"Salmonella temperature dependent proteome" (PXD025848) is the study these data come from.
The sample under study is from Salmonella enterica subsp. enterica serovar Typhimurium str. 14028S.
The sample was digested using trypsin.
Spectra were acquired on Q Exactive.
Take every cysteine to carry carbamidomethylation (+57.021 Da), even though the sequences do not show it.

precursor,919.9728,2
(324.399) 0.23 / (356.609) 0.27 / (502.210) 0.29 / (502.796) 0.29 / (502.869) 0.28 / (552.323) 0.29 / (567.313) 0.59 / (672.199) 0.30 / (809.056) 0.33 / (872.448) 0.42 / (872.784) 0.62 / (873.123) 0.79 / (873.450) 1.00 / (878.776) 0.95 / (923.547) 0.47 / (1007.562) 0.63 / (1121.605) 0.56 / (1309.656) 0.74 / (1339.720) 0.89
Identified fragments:
- 567.31: y5
- 1007.56: y9
- 1121.61: y10 +N
- 1339.72: y12 +FA
Proposed peptide: EVAAEFANPVMLYSIGK [probable, 90%]
Modifications: none | Mass error: +1.4 ppm | Explained intensity: 27% | Bond coverage: 4 of 16 | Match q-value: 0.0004